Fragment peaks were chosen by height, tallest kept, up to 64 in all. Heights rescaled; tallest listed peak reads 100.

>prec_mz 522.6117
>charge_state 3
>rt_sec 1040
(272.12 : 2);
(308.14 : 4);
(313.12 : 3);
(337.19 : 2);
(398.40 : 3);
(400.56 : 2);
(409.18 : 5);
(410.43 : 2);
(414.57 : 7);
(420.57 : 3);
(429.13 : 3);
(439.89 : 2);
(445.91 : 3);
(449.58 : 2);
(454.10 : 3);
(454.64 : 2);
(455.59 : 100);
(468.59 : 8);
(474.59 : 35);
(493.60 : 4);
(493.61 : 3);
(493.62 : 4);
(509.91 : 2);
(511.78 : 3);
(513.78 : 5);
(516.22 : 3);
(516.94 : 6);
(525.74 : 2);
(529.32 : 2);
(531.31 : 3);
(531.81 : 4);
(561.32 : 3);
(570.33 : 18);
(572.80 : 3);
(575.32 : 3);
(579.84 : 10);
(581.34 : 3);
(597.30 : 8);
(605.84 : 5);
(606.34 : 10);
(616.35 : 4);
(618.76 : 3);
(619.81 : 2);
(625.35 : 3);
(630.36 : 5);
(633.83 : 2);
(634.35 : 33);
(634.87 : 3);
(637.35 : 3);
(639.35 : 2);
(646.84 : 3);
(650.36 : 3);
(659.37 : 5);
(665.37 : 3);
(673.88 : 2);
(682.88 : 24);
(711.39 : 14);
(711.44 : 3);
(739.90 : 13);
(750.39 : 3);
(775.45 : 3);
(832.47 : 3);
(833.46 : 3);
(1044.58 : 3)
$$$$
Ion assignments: y3 +TTS = 308.14, y9^2+ = 513.78, y10^2+ +L = 570.33, y11^2+ +A = 605.84, y12^2+ +G = 634.35, y13^2+ +P = 682.88, y13^3+ = 455.59, y14^2+ +G = 711.39, y14^3+ = 474.59, y15^2+ +G = 739.90, y15^3+ = 493.60, y5-H2O = 531.31, y10-H2O^2+ = 561.32, y12-H2O^2+ = 625.35, y13-H2O^2+ = 673.88, b6-H2O = 409.18, b9-NH3 = 750.39, precursor-NH3^3+ = 516.94
Best candidate: SGGPGALRAYSIKTTS
Assignment confidence: firm
Elemental formula: C67H112N20O23 | Calculated mass: 1564.8209 Da | Bond coverage: 8 of 15 | Source protein: Keratin, type II cytoskeletal 7 (Krt7, Q9DCV7) | Organism: Mus musculus | Measured neutral mass: 1564.813 Da | Order taken from the database: R8-K13, T14-S16

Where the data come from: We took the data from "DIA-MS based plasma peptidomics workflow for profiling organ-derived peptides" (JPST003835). The sample derives from Mus musculus. Sample details: material: kidney; extract: endogenous peptide extract. Protease digestion: not performed. Spectra were acquired on timsTOF HT.